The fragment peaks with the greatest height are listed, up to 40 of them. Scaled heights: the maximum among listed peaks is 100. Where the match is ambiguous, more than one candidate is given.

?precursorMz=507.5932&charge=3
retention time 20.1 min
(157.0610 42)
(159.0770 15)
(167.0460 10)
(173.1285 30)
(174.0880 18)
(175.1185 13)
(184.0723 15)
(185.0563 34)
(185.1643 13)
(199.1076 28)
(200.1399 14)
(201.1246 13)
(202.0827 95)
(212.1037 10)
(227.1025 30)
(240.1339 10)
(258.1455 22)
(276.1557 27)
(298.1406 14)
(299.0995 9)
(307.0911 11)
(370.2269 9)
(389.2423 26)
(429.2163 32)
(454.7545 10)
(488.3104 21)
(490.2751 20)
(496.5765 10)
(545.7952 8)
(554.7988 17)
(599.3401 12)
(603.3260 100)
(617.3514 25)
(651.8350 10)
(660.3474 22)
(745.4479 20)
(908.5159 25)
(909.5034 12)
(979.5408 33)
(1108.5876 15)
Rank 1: SNNPEAYKEVIEK
Probability: 0.99
Modifications: none
Mass error: +3.9 ppm
Explained intensity: 74%
Cleavages seen: 10 of 12
Precursor neutral mass: 1519.758 Da
Order not shown by the fragments: S1-N2, E12-K13
What each peak is: a2 174.0880 | b2-H2O 184.0723 | b2-NH3 185.0563 | int PE-CO 199.1076 | b2 202.0827 | int NP 212.1037 | int PE 227.1025 | y2-H2O 258.1455 | y2 276.1557 | int PEA 298.1406 | b3-NH3 299.0995 | y3 389.2423 | y7++ 454.7545 | y4 488.3104 | y8++ 490.2751 | y9-H2O++ 545.7952 | y9++ 554.7988 | y5-H2O 599.3401 | y10++ 603.3260 | y5 617.3514 | y11-NH3++ 651.8350 | y11++ 660.3474 | y6 745.4479 | y7 908.5159 | y8 979.5408 | y9 1108.5876

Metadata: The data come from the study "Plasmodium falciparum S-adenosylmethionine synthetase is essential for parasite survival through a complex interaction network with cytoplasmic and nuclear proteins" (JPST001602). Experimental condition: organism: Plasmodium falciparum; strain: NF54; extract: streptavidin pull-down of biotinylated proteins; method: nanoLC-MS/MS Orbitrap Exploris 480 DDA positive mode. Enzyme: trypsin. Fragmentation mode: HCD.